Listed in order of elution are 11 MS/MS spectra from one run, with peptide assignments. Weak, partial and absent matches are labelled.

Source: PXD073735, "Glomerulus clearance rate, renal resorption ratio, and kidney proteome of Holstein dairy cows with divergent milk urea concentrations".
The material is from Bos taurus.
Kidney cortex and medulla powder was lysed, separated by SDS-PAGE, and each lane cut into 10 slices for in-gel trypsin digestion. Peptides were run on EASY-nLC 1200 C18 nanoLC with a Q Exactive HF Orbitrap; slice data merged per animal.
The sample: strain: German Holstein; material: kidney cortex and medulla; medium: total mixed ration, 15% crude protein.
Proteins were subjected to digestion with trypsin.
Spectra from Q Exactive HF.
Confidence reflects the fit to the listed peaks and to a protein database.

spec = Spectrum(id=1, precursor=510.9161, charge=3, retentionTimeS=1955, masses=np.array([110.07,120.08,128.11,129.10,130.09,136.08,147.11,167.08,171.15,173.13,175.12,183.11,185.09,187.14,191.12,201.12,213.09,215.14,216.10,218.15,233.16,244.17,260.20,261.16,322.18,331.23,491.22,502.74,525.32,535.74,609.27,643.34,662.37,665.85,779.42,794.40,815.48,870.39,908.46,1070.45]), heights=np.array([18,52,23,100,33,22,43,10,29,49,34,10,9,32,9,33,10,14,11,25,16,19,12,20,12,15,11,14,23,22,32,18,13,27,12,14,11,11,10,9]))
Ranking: {"VTIFAEGC(triox)HGHLAK": "fairly confident"}
What each peak is: {"y1 +K": 147.11, "y2 +A": 218.15, "y3 +L": 331.23, "y5 +GH": 525.32, "y6 +H": 662.37, "y8 +GC(triox)": 870.39, "y10++ +AE": 535.74, "y11++ +F": 609.27, "b2 +VT": 201.12, "y1-H2O": 129.10, "y1-NH3": 130.09, "y9-H2O++": 491.22, "b2-H2O": 183.11, "b6-H2O": 643.34, "a2": 173.13, "internal TI-CO": 187.14, "internal TI": 215.14, "internal IF-CO": 233.16, "internal IF": 261.16, "Imm-H": 110.07, "Imm-F": 120.08}

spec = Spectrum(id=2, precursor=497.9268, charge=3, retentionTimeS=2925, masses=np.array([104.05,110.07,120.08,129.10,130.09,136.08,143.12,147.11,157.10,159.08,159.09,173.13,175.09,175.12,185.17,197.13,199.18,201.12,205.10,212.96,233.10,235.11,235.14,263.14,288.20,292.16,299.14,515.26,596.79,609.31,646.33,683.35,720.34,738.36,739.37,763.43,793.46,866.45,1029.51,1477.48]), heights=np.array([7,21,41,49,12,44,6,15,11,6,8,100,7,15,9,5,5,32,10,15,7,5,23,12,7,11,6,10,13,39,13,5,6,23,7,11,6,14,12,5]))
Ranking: {"SIVYYKEPFW(kyn)R": "fairly confident"}
What each peak is: {"y1 +R": 175.12, "y4 +PFW(kyn)": 609.31, "y5 +E": 738.36, "y6 +K": 866.45, "y7 +Y": 1029.51, "y7++": 515.26, "y8++ +Y": 596.79, "y9++ +V": 646.33, "b2 +SI": 201.12, "y5-H2O": 720.34, "a2": 173.13, "internal VY-CO": 235.14, "internal VY": 263.14, "internal YK": 292.16, "Imm-F": 120.08, "Imm-Y": 136.08, "Imm-W": 159.09}

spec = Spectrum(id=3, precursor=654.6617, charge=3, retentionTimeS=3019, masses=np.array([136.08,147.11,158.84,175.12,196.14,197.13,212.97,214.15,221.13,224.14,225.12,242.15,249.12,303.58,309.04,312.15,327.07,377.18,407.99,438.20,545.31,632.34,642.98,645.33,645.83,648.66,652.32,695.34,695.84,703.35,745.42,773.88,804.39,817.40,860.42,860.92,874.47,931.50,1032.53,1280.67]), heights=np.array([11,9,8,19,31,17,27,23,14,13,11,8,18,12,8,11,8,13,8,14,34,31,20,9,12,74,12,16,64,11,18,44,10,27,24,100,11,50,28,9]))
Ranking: {"QLSSGVSEIQ(deam)QTADRWR": "tentative", "QLSSGVSEIQQ(deam)TADRWR": "tentative"}
These differ only in where the modification sits.
What each peak is under the best match: {"y1 +R": 175.12, "y10++": 652.32, "y11++ +S": 695.84, "y13++ +GV": 773.88, "y14++ +S": 817.40, "y15++ +S": 860.92, "b2 +QL": 242.15, "b2-H2O": 224.14, "b2-NH3": 225.12, "b3-NH3": 312.15, "a2": 214.15, "prec-H2O+++": 648.66}

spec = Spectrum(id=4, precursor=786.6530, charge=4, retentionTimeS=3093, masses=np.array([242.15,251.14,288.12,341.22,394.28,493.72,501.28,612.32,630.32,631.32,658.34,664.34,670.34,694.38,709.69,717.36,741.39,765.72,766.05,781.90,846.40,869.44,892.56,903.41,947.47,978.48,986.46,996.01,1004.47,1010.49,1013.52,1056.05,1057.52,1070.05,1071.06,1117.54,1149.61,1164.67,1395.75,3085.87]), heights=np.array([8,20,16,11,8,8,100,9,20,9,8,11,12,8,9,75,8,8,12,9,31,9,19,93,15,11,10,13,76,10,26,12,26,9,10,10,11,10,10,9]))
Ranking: {"IPADLRIISANGC(pam)KVDNSSLTGESEPQTR picked at isotope +1": "fairly confident"}
What each peak is: {"y4": 501.28, "y4++": 251.14, "y5 +E": 630.32, "y6 +S": 717.36, "y7 +E": 846.40, "y8 +G": 903.41, "y9 +T": 1004.47, "y10 +L": 1117.54, "y28+++": 1010.49, "b8": 892.56, "b11 +SAN": 1164.67, "b13 +GC(pam)": 1395.75, "b19++": 1013.52, "b20++ +L": 1070.05, "y5-H2O": 612.32, "y9-H2O": 986.46, "y9-H2O++": 493.72, "prec-H2O++++": 781.90, "internal TGE": 288.12}

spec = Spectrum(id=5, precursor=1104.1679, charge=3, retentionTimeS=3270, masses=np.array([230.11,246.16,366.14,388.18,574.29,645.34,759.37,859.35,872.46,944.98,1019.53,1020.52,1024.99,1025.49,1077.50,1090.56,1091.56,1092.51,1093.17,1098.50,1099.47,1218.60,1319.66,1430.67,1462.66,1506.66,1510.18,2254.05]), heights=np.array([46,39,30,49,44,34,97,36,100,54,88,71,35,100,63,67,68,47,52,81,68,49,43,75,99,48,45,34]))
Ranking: {"QTASPTEEDRM(ox)PPYDEQTQAFINAAQEAR": "fairly confident"}
What each peak is: {"y2 +AR": 246.16, "y5 +AQE": 574.29, "y6 +A": 645.34, "y7 +N": 759.37, "y8 +I": 872.46, "y9 +F": 1019.53, "y10 +A": 1090.56, "y11 +Q": 1218.60, "y12 +T": 1319.66, "y18++": 1024.99, "y19++ +M(ox)": 1098.50, "b2 +QT": 230.11, "b4 +AS": 388.18, "b15-NH3++": 859.35, "y10 iso1": 1091.56}

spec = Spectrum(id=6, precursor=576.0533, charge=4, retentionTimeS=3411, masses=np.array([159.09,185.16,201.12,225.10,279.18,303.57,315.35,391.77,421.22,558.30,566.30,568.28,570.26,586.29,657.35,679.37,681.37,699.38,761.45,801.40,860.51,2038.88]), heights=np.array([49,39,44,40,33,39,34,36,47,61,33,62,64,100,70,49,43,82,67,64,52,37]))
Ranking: {"HSITFLC(pam)GDGGPLAVAAVVHHK picked at isotope +1": "fairly confident"}
What each peak is: {"y3 +HHK": 421.22, "y7": 761.45, "y8 +V": 860.51, "y16++": 801.40, "b2 +HS": 225.10, "b5 +ITF": 586.29, "b6 +L": 699.38, "b5-H2O": 568.28, "b6-H2O": 681.37, "internal SI": 201.12}

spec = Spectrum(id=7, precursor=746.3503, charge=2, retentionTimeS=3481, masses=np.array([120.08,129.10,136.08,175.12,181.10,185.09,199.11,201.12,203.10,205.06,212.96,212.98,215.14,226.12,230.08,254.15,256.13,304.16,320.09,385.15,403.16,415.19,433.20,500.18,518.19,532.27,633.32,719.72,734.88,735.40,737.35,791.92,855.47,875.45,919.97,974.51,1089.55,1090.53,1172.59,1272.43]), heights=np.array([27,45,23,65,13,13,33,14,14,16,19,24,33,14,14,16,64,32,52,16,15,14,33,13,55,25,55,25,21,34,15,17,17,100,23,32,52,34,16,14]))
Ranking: {"(fo)-VAGM(ox)DVELTVEER": "fairly confident"}
What each peak is: {"y1 +R": 175.12, "y2 +E": 304.16, "y3 +E": 433.20, "y4 +V": 532.27, "y5 +T": 633.32, "y7 +EL": 875.45, "y8 +V": 974.51, "y9 +D": 1089.55, "b2 +(fo)-VA": 199.11, "b3 +G": 256.13, "b4 +M(ox)": 403.16, "b5 +D": 518.19, "y3-H2O": 415.19, "b2-H2O": 181.10, "b4-H2O": 385.15, "b5-H2O": 500.18, "prec-H2O++": 737.35, "internal TV": 201.12, "internal GM(ox)": 205.06, "internal LT": 215.14, "internal GM(ox)D": 320.09}

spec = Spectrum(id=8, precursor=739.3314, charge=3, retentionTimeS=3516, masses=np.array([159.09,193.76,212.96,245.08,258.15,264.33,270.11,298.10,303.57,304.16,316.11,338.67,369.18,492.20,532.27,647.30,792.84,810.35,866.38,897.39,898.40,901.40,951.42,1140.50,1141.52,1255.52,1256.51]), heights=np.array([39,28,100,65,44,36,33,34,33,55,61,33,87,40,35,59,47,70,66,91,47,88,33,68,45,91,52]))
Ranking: {"EDAVAFAEKN(deam)GWSYDVEER": "fairly confident"}
What each peak is: {"y2 +ER": 304.16, "y4 +VE": 532.27, "y5 +D": 647.30, "y6 +Y": 810.35, "y7 +S": 897.39, "y9 +GW": 1140.50, "y10 +N(deam)": 1255.52, "y15++": 901.40, "b2 +ED": 245.08, "b3 +A": 316.11, "b3-H2O": 298.10, "internal EK": 258.15, "Imm-W": 159.09}

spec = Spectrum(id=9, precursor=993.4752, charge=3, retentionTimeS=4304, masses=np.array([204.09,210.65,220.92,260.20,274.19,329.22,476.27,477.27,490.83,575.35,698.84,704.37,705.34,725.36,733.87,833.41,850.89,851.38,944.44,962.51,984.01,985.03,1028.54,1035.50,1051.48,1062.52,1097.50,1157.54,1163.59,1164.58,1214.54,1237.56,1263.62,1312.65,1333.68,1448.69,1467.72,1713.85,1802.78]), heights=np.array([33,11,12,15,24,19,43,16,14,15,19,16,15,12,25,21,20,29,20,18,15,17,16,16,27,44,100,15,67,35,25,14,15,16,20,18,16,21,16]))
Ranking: {"KSIPDM(ox)YAEYLMAN(deam)GLTTQEEVSEIK picked at isotope +1": "leaning", "KSIPDM(ox)YAEYLMANGLTTQEEVSEIK picked at isotope +2": "doubtful"}
The extra dalton could be deamidation or an isotope peak.
What each peak is under the best match: {"y2 +IK": 260.20, "y4 +SE": 476.27, "y5 +V": 575.35, "y7 +EE": 833.41, "y9 +TQ": 1062.52, "y10 +T": 1163.59, "y12 +GL": 1333.68, "y13 +N(deam)": 1448.69, "b3 +KSI": 329.22, "b7": 851.38, "b9 +AE": 1051.48, "b10 +Y": 1214.54, "y8-NH3": 944.44, "b11-CH4SO": 1263.62}

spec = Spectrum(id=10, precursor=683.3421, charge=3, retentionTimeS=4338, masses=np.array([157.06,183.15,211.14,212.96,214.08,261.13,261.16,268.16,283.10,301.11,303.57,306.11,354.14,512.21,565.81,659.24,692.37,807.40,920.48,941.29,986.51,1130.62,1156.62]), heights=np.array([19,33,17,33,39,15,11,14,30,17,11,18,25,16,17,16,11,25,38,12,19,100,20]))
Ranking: {"(fo)-AGGSASAM(ox)LQPLLDNQVGFK": "tentative"}
What each peak is: {"y6": 692.37, "y7 +D": 807.40, "y8 +L": 920.48, "y10 +PL": 1130.62, "y10++": 565.81, "b2 +(fo)-AG": 157.06, "b3 +G": 214.08, "b4 +S": 301.11, "b4-H2O": 283.10, "b5-H2O": 354.14, "b7-H2O": 512.21, "b8-H2O": 659.24, "internal PL-CO": 183.15, "internal PL": 211.14, "internal M(ox)L": 261.13, "internal SAM(ox)": 306.11}

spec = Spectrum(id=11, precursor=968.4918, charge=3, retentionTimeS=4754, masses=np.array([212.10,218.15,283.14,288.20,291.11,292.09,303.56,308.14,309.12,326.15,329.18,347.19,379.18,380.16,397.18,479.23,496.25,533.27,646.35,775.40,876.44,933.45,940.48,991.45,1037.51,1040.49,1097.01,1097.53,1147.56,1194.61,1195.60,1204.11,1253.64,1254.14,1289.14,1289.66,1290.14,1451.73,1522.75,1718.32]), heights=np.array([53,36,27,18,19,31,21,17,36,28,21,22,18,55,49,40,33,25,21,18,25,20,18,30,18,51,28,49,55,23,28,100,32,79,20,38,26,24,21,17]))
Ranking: {"NPNAVLTLVDDDLAQEYQKELWEAK picked at isotope +1": "confident"}
What each peak is: {"y2 +AK": 218.15, "y3 +E": 347.19, "y4 +W": 533.27, "y5 +L": 646.35, "y6 +E": 775.40, "y9 +YQK": 1194.61, "y12 +AQE": 1522.75, "y15++ +DDL": 933.45, "y17++ +VD": 1040.49, "y19++ +TL": 1147.56, "y20++ +L": 1204.11, "y21++ +V": 1253.64, "y22++ +A": 1289.14, "b2 +NP": 212.10, "b3 +N": 326.15, "b4 +A": 397.18, "b5 +V": 496.25, "b14": 1451.73, "y3-H2O": 329.18, "y20-NH3++": 1195.60, "b3-H2O": 308.14, "b3-NH3": 309.12, "b4-H2O": 379.18, "b4-NH3": 380.16, "b5-NH3": 479.23, "internal PNA": 283.14, "y21++ iso1": 1254.14}